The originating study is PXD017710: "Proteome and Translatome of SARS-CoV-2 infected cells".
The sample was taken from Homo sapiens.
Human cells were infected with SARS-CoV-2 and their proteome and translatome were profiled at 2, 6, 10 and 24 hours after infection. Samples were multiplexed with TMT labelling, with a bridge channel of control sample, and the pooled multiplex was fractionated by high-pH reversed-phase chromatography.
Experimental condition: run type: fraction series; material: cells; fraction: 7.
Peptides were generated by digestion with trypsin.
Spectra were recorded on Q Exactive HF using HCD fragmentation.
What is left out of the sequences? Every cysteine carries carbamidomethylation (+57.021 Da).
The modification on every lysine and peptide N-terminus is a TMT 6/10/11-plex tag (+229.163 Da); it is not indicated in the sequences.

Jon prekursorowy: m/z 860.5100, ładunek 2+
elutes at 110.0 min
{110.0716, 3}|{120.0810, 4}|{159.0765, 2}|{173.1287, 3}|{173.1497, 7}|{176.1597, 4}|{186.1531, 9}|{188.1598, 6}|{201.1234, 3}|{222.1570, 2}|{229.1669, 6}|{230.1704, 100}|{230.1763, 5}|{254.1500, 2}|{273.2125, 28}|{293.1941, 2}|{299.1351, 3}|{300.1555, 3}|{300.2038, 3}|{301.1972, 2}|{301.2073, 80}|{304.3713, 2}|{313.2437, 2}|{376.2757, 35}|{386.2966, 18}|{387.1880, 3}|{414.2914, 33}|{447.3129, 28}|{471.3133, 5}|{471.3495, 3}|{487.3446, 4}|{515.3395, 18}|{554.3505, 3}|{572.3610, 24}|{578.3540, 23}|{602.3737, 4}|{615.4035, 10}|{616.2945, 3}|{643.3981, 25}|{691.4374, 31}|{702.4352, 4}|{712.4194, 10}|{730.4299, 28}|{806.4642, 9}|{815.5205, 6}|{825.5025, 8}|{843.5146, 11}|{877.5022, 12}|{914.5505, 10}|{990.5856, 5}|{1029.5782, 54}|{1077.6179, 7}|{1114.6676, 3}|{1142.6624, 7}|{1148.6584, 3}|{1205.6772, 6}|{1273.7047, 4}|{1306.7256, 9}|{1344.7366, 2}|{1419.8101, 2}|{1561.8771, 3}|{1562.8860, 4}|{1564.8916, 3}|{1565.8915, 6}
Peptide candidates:
1. AITGASLADIMAK | confident, 99%
Formula: C70[13C]8H136N16[15N]2O22S; Monoisotopic mass: 1719.0006 Da; Precursor error: +2.8 ppm; Bonds covered: 12 of 12; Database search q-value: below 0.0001; Species: Homo sapiens; Neutral mass: 1719.005 Da
Assigned peaks:
{110.0716, 3} n/a|{120.0810, 4} n/a|{159.0765, 2} internal TG|{173.1287, 3} internal SL-CO|{173.1497, 7} n/a|{176.1597, 4} n/a|{186.1531, 9} n/a|{188.1598, 6} n/a|{201.1234, 3} internal SL|{222.1570, 2} n/a|{229.1669, 6} n/a|{230.1704, 100} whole tag|{230.1763, 5} n/a|{254.1500, 2} n/a|{273.2125, 28} a1|{293.1941, 2} n/a|{299.1351, 3} n/a|{300.1555, 3} internal LAD|{300.2038, 3} n/a|{301.1972, 2} n/a|{301.2073, 80} b1|{304.3713, 2} n/a|{313.2437, 2} n/a|{376.2757, 35} y1|{386.2966, 18} a2|{387.1880, 3} internal SLAD|{414.2914, 33} b2|{447.3129, 28} y2|{471.3133, 5} n/a|{471.3495, 3} n/a|{487.3446, 4} a3|{515.3395, 18} b3|{554.3505, 3} b4-H2O|{572.3610, 24} b4|{578.3540, 23} y3|{602.3737, 4} n/a|{615.4035, 10} a5|{616.2945, 3} n/a|{643.3981, 25} b5|{691.4374, 31} y4|{702.4352, 4} a6|{712.4194, 10} b6-H2O|{730.4299, 28} b6|{806.4642, 9} y5|{815.5205, 6} a7|{825.5025, 8} b7-H2O|{843.5146, 11} b7|{877.5022, 12} y6|{914.5505, 10} b8|{990.5856, 5} y7|{1029.5782, 54} b9|{1077.6179, 7} y8|{1114.6676, 3} a10|{1142.6624, 7} b10|{1148.6584, 3} y9|{1205.6772, 6} y10|{1273.7047, 4} b11|{1306.7256, 9} y11|{1344.7366, 2} b12|{1419.8101, 2} y12|{1561.8771, 3} n/a|{1562.8860, 4} n/a|{1564.8916, 3} n/a|{1565.8915, 6} n/a